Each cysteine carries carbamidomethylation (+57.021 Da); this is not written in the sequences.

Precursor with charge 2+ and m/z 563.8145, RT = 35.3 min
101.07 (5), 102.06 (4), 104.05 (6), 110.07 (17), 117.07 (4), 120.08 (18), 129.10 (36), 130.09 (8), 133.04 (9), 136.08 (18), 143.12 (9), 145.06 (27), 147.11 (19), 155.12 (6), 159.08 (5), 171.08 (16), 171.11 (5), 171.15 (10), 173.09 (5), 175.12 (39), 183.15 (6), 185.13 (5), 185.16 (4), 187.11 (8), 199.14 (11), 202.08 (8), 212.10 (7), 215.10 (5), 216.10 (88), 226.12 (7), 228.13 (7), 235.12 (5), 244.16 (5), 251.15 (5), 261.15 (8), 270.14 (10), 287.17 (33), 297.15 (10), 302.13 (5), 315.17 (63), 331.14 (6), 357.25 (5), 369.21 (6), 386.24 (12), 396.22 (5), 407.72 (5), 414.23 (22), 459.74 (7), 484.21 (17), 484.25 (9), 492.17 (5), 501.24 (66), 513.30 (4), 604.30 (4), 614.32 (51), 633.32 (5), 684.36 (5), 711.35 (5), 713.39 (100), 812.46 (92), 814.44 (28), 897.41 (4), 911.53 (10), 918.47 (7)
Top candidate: SGAVVVLPNDR (0.99)
Modifications: none | Chemical formula: C48H83N15O16 | Calculated monoisotopic mass: 1125.6142 Da | Precursor mass error: +0.2 ppm | Matched intensity: 66% | Backbone bonds with an ion: 7 of 10 | From protein: dCMP deaminase (LOC116286949, A0A6P8H219) | Neutral mass: 1125.614 Da
Fragment matches:
117.07	a2
143.12	internal-AV-CO
145.06	b2
171.11	internal-AV
171.15	internal-VV-CO
175.12	y1
199.14	internal-VV
212.10	internal-PN
216.10	b3
228.13	internal-GAV
287.17	a4
297.15	b4-H2O
315.17	b4
386.24	a5
396.22	b5-H2O
414.23	b5
484.21	y4-NH3
501.24	y4
513.30	b6
614.32	y5
713.39	y6
812.46	y7
911.53	y8

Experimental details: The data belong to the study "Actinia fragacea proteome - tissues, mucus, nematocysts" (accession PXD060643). Species sampled: Actinia fragacea. The sample: material: nematocysts; extract: SDT buffer protein extract, trypsin digest. The peptides come from proteins digested with trypsin. Tandem mass spectra were obtained on Q Exactive HF.